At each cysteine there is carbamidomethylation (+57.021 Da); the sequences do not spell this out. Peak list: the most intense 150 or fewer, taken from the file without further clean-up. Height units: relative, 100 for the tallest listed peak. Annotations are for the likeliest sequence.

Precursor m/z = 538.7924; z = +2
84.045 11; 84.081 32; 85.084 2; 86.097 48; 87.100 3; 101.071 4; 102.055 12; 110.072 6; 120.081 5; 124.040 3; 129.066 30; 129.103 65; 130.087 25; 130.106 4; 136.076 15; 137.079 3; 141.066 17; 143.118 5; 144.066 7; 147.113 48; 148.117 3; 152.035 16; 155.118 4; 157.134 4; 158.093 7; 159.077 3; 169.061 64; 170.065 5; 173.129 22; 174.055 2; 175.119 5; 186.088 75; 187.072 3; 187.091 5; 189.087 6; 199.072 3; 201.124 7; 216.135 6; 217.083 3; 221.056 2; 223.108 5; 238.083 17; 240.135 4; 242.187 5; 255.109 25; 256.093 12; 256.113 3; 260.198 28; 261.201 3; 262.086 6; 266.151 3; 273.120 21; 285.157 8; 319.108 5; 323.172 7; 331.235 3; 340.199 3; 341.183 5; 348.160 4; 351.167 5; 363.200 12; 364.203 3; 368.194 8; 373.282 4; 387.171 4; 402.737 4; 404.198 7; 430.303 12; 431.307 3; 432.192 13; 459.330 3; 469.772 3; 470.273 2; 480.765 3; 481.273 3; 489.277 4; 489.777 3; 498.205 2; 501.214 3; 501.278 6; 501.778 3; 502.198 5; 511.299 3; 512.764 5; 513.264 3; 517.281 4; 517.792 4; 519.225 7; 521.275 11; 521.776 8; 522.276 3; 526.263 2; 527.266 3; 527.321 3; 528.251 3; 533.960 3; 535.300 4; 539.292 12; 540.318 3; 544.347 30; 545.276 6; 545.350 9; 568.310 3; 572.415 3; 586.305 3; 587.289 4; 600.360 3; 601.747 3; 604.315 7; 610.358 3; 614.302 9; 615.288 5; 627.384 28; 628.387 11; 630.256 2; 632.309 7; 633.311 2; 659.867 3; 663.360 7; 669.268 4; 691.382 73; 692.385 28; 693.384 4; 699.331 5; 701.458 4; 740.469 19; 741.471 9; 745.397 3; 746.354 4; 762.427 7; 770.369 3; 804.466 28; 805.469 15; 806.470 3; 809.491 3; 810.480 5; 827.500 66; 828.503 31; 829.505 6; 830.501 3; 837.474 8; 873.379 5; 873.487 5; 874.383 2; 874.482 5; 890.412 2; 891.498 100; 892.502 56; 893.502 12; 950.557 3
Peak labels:
147.113: y1+ +K
260.198: y2+ +I
373.282: y3+ +I
430.303: y4+ +G
544.347: y5+ +N
691.382: y6+ +M(ox)
804.466: y7+ +I
402.737: y7++
891.498: y8+ +S
186.088: b2+ +GQ
273.120: b3+ +S
129.103: y1-H2O+
130.087: y1-NH3+
242.187: y2-H2O+
527.321: y5-NH3+
627.384: y6-CH4SO+
740.469: y7-CH4SO+
827.500: y8-CH4SO+
873.487: y8-H2O+
501.278: y9-H2O++
169.061: b2-NH3+
255.109: b3-H2O+
256.093: b3-NH3+
368.194: b4-H2O+
630.256: b6-NH3+
158.093: a2+
173.129: internal SI-CO
201.124: internal SI
262.086: internal M(ox)N
285.157: internal NGI
319.108: internal M(ox)NG
348.160: internal SIM(ox)
432.192: internal IM(ox)NG
84.045: imm(Q-NH3)
84.081: imm(K-NH3)
86.097: imm(L/I)
101.071: imm(Q)
85.084: imm(K-NH3) isotope
87.100: imm(L/I) isotope
130.106: y1-H2O+ isotope
148.117: y1+ isotope
170.065: b2-NH3+ isotope
187.091: b2+ isotope
256.113: b3-H2O+ isotope
261.201: y2+ isotope
431.307: y4+ isotope
501.778: y9-H2O++ isotope
545.350: y5+ isotope
628.387: y6-CH4SO+ isotope
692.385: y6+ isotope
693.384: y6+ 2nd isotope
741.471: y7-CH4SO+ isotope
805.469: y7+ isotope
806.470: y7+ 2nd isotope
828.503: y8-CH4SO+ isotope
829.505: y8-CH4SO+ 2nd isotope
830.501: y8-CH4SO+ 3rd isotope
874.482: y8-H2O+ isotope
892.502: y8+ isotope
893.502: y8+ 2nd isotope
Best match: GQSIM(ox)NGIIK
Certainty: high
Modifications: oxidation on M5 | Precursor mass error: +0.6 ppm | Explained intensity: 71% | Observed mass: 1075.570 Da | Order not fixed by the main ion series: G1-Q2

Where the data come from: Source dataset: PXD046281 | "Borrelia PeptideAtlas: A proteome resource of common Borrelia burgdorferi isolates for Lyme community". Material from Borreliella burgdorferi was analysed. Sample conditions: run type: fraction series; strain: B31-5A4; extract: total proteome, high pH reversed-phase fractionation; fraction: fraction 10.